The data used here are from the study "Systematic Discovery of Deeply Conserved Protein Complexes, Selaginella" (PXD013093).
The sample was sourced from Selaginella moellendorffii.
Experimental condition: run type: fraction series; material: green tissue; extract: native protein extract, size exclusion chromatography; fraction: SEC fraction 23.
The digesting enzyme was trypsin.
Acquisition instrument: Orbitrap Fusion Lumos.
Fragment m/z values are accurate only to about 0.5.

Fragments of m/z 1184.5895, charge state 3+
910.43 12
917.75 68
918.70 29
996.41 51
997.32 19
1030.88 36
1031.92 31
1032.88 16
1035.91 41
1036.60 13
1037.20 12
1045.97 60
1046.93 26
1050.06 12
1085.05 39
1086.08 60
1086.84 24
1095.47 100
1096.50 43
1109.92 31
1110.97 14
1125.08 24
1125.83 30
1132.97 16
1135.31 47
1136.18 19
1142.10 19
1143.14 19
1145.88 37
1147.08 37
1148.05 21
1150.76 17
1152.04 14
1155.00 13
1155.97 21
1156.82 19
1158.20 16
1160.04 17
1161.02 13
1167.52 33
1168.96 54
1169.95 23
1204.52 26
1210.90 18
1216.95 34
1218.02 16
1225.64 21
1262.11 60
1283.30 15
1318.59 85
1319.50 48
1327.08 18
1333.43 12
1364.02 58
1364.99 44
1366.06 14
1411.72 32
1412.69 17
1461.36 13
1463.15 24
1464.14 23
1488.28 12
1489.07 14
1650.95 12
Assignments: 917.75 y9, 918.70 y9 isotope, 996.41 b20^2+, 1030.88 y10, 1045.97 b21^2+, 1095.47 b22^2+, 1145.88 y11, 1152.04 y34^3+, 1160.04 b23-18^2+, 1168.96 b23^2+, 1204.52 b24^2+, 1216.95 y12, 1218.02 y12 isotope, 1318.59 b26^2+, 1364.02 y13, 1364.99 y13 isotope, 1463.15 y14, 1464.14 y14 isotope
Peptide candidates:
1) VESGTGTVGISDHAQHELGDVVFADLPEIGSSVTK (confidence 60%)
2) another sequence or form (confidence 40%)
Precursor neutral mass: 3550.747 Da